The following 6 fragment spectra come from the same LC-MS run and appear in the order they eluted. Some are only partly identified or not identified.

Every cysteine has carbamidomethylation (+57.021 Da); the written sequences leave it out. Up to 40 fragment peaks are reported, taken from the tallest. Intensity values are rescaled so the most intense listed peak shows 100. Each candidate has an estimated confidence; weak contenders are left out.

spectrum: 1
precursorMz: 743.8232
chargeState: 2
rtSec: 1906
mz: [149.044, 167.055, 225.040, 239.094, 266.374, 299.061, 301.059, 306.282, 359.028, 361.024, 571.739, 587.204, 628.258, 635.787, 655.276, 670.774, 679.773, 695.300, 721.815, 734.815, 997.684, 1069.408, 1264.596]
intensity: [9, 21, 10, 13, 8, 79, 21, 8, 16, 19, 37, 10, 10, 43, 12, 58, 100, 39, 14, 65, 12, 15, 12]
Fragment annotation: none
Sequence: no confident match

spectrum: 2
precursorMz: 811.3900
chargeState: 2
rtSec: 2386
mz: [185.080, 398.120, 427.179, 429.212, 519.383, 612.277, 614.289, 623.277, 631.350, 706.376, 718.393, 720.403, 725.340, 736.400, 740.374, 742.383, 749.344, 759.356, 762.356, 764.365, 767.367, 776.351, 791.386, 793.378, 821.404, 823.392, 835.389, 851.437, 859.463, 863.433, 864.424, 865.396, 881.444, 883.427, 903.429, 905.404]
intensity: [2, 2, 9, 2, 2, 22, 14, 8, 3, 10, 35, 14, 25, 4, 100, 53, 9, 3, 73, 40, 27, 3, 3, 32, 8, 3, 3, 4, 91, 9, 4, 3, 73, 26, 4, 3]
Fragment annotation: none
Sequence: unidentified

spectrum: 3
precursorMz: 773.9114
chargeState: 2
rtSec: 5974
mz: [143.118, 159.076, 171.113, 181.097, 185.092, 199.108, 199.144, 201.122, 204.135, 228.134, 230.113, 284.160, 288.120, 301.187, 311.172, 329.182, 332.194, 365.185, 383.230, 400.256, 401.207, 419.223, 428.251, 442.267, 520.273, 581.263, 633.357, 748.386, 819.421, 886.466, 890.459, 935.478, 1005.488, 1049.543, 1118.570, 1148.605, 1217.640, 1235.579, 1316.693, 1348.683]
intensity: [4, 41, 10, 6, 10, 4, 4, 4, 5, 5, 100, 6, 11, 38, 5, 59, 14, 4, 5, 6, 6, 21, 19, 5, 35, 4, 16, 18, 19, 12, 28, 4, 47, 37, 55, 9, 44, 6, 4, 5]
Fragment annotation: none
Sequence: no peptide assigned
Several fragments fit a peptide of similar m/z: TGELVYLNDAAVQR [z=2] - 159.076 b2, 288.120 b3, 890.459 b8, 1005.488 b9, 1049.543 y9, 1148.605 y10

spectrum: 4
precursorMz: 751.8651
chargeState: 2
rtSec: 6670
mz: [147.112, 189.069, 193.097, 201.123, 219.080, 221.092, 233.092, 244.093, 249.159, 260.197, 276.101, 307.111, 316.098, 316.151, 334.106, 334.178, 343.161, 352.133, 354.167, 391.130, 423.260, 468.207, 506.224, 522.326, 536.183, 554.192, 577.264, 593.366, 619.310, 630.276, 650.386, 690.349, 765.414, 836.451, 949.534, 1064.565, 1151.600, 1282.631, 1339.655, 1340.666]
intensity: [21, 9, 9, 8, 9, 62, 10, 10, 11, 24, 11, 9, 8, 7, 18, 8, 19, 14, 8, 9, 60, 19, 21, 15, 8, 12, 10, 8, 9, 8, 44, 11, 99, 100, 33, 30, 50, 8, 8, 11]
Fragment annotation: none
Sequence: unknown

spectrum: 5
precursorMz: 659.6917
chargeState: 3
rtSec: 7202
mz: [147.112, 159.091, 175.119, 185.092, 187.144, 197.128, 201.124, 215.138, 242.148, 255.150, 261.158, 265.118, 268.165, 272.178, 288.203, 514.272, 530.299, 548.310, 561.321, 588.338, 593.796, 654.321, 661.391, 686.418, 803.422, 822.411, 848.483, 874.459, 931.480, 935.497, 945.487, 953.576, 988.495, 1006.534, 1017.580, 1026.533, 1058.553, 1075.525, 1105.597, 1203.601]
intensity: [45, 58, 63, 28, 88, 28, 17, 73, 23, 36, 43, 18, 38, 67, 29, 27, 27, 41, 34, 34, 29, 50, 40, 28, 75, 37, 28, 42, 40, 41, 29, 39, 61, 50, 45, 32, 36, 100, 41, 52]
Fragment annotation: 175.119 y1, 187.144 a2, 197.128 b2-H2O, 215.138 b2, 242.148 int. IQ, 268.165 b3-H2O, 288.203 y2, 530.299 b5-H2O, 548.310 b5, 561.321 y4, 661.391 b6, 803.422 y6, 874.459 y7, 931.480 y8, 988.495 y9, 1075.525 y10, 1203.601 y11
Sequence: ITAVYLIQSGGANQCLIR [98%]

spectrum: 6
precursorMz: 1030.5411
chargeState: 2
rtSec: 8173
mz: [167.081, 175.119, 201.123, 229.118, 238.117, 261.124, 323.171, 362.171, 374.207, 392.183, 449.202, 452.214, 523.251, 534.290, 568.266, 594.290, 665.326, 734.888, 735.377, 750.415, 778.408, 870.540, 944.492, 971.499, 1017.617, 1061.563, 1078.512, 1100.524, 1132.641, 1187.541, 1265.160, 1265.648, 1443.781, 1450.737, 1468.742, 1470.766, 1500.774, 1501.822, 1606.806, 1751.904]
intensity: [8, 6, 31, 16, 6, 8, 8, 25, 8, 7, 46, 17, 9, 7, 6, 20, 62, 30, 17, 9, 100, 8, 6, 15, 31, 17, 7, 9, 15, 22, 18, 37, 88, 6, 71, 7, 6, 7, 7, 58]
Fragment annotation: 175.119 y1, 870.540 y8, 1017.617 y9, 1132.641 y10, 1443.781 y13
Sequence: MGVSELPDVDFPVISISVR [85%]; alternatively something unlisted [15%]
Apparently also in the isolation window: DIYGLPPQEAAAIPSVPGTLEESLNHLMK [z=3] - 229.118 b2, 392.183 b3, 449.202 b4, 971.499 y8, 1468.742 y13, 1751.904 y16

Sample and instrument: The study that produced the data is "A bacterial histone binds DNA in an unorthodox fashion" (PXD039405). Experimental condition: organism: Bdellovibrio bacteriovorus; material: cells; extract: whole cell extract; method: Q Exactive, HCD, 120 min gradient. Digestion enzyme: trypsin. Ions fragmented via HCD.